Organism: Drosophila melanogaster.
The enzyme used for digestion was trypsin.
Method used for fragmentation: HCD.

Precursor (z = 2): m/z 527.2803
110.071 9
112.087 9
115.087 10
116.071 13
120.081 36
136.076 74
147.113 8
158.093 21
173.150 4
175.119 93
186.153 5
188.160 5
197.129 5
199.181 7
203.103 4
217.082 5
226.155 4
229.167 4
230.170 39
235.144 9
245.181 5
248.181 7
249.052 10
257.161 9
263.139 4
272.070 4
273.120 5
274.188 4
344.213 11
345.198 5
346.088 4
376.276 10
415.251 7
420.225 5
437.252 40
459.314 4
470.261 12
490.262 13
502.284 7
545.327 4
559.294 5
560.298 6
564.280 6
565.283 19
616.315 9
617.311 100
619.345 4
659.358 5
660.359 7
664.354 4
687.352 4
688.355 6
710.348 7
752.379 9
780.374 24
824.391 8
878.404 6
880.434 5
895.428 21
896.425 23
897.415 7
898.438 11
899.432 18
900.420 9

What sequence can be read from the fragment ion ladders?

From precursor m/z 527.2803 and charge 2+, the neutral mass comes to 1052.546 Da.

For the y series, read from the C-terminus and start from water plus a proton (19.018):
y1 175.119: +156.101 = R
y2 274.188: +99.069 = V
y3 437.252: +163.064 = Y
y(n) 710.348: +273.096 = a gap consistent with C(+57.02) + L/I, or S + W
What remains between the final y ion and the whole peptide (MH+)? 343.21 = N with the terminal +229.16

In the b series, reading runs from the N-terminus and begins at a proton (1.007):
b1 344.213: +343.206 = N with the terminal +229.16
b2 415.251: +71.038 = A
b3 502.284: +87.033 = S
b4 617.311: +115.027 = D
b5 780.374: +163.063 = Y
Delta (MH+ - H2O - last b): 255.17 = a gap consistent with R + V

The matching sequence is (tmt)-NASDYVR, which has a calculated mass of 1052.545 Da.

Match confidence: very strong
Fragment assignments: y1 175.119, y2 274.188, y3 437.252, y6 710.348, b1 344.213, b2 415.251, b3 502.284, b4 617.311, b5 780.374, y1-NH3 158.093, y2-NH3 257.161, y3-NH3 420.225, a5 752.379, internal YV-CO 235.144, internal YV 263.139, immonium R-NH3 112.087, immonium Y 136.076, whole tag 230.170